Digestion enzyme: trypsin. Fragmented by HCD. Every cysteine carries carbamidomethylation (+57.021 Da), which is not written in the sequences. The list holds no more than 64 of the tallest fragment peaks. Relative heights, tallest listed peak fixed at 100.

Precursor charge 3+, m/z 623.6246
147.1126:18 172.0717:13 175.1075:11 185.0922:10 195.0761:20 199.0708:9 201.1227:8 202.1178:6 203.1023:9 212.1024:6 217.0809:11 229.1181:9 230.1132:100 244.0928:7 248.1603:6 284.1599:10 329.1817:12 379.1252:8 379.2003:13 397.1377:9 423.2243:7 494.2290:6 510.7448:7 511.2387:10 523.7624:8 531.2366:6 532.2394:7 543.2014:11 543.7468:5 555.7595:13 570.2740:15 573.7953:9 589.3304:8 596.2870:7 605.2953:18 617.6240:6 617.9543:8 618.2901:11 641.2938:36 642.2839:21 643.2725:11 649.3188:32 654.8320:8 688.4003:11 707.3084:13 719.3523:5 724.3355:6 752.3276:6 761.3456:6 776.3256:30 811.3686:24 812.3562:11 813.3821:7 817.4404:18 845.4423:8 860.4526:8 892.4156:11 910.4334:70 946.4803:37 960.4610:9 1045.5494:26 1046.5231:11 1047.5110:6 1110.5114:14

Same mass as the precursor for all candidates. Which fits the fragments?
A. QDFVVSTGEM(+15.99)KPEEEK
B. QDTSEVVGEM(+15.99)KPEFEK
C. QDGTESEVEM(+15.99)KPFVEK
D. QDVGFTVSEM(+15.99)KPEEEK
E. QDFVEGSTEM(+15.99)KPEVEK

QDTSEVVGEM(+15.99)KPEFEK, choice B. b and y ions matched in the spectrum: 4 for A, 10 for B, 3 for C, 4 for D and 3 for E.

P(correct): 0.99
Peaks accounted for: y1 = 147.1126, y3 = 423.2243, y5 = 649.3188, y9 = 1110.5114, y9++ = 555.7595, y10++ = 605.2953, y11++ = 654.8320, y12++ = 719.3523, y14++ = 813.3821, b2 = 244.0928, y7-CH4SO = 860.4526, y9-CH4SO++ = 523.7624, y10-H2O++ = 596.2870, b5-H2O = 543.2014, precursor-H2O+++ = 617.6240, precursor-NH3+++ = 617.9543, precursor-NH3+++ 13C = 618.2901